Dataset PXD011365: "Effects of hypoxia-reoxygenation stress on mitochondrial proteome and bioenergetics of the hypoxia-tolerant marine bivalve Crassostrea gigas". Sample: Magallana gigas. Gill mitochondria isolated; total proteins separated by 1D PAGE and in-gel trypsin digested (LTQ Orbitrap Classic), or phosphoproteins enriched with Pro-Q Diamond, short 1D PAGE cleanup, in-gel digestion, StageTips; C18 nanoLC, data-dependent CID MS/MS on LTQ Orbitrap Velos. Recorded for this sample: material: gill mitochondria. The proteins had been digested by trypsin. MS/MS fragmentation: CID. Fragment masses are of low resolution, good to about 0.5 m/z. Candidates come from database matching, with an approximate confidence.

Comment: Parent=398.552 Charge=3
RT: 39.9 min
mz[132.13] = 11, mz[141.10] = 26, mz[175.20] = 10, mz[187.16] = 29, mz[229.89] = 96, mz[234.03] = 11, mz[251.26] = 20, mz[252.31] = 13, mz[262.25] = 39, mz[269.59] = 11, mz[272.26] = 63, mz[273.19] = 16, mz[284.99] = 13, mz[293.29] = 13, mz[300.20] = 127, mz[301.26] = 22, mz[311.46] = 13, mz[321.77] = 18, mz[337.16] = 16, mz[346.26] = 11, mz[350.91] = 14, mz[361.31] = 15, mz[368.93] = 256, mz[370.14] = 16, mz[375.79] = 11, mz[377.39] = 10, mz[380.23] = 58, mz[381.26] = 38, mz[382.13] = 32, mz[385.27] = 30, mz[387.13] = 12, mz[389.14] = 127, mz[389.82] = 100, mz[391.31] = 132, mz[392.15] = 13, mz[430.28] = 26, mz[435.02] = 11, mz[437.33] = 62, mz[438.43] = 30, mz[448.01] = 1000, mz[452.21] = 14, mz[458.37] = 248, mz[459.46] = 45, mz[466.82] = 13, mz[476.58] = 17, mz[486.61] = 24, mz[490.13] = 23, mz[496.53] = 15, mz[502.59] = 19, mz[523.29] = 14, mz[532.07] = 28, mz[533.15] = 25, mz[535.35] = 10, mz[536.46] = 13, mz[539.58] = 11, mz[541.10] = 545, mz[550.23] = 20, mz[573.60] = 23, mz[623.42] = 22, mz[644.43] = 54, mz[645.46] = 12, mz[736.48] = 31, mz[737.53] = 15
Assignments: 229.89 [y4^2]; 262.25 [y2]; 272.26 [a2]; 300.20 [b2]; 368.93 [b6^2]; 385.27 [a3]; 391.31 [y7^2]; 448.01 [y8^2]; 458.37 [y4]; 459.46 [y4 M+1]; 541.10 [y9^2]; 644.43 [y6]; 645.46 [y6 M+1]; 736.48 [b6]; 737.53 [b6 M+1]
Candidate sequences:
* IWIHADPVSR | 99%
Modified residues: none
Theoretical neutral mass: 1192.6353 Da
Bond coverage: 6 of 9
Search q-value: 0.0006
Measured neutral mass: 1192.634 Da
Order not fixed by the main ion series: A5-D6, P7-V8, S9-R10